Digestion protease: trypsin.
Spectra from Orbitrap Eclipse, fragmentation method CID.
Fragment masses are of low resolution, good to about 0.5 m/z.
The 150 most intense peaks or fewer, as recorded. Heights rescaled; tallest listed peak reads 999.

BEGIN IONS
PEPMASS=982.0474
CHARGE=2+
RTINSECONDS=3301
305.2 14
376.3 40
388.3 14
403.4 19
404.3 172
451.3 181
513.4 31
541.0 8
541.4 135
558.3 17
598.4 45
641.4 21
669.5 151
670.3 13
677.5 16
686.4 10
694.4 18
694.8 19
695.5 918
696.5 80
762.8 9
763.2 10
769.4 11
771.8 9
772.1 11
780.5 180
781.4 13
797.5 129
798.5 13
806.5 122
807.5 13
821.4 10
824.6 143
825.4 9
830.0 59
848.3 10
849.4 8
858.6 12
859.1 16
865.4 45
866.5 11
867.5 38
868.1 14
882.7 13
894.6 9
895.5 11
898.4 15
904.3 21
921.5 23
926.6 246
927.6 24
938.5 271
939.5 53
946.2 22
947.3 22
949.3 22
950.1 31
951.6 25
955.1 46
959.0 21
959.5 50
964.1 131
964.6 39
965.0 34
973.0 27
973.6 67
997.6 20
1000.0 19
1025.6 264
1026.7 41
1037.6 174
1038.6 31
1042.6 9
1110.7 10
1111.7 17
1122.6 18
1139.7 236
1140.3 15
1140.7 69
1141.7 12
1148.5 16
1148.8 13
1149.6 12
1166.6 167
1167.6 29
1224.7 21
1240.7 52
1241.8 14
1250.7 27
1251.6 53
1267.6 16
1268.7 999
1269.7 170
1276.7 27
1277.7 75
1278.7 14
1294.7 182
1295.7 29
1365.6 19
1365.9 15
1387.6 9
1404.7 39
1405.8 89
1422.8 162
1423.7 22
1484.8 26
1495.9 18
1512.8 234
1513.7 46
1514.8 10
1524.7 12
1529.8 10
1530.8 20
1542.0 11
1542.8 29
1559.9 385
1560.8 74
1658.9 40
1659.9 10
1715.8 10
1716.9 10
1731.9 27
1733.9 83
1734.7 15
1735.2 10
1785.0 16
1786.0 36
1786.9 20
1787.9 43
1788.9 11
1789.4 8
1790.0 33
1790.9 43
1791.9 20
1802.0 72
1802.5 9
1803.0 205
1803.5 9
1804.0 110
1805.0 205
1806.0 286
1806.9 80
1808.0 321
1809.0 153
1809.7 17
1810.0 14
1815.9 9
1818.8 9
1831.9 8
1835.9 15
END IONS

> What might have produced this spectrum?
1. [TMTpro]-VHQQEVNEPFK[TMTpro] 99%

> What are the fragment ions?
a1 376.3, b1 404.3, y1 451.3, a2 513.4, b2 541.4, y2 598.4, a3 641.4, b3 669.5, b3 13C 670.3, y3 695.5, y3 13C 696.5, b4-NH3 780.5, b4-NH3 13C 781.4, b4 797.5, b4 13C 798.5, y4-H2O 806.5, y4 824.6, y4 13C 825.4, y5-NH3 921.5, b5 926.6, b5 13C 927.6, y5 938.5, y5 13C 939.5, b6 1025.6, b6 13C 1026.7, y6 1037.6, y6 13C 1038.6, b7 1139.7, y7 1166.6, y7 13C 1167.6, a8 1240.7, b8-H2O 1250.7, b8-NH3 1251.6, b8 1268.7, b8 13C 1269.7, y8-H2O 1276.7, y8-NH3 1277.7, y8-NH3 13C 1278.7, y8 1294.7, y8 13C 1295.7, y9-H2O 1404.7, y9-NH3 1405.8, y9 1422.8, y9 13C 1423.7, a10 1484.8, b10 1512.8, b10 13C 1513.7, y10-NH3 1542.8, y10 1559.9, y10 13C 1560.8

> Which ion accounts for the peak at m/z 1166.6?
The peak at m/z 1166.6 comes from y7, that is, the last 7 residues (EVNEPFK), charge 1+.

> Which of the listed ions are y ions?
y1, y2, y3, y4, y5, y6, y7, y8, y9 and y10.

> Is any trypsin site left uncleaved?
Zero.

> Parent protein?
Small ribosomal subunit protein uS9 (rpsI, A0A291QEA9), residues 85 to 95.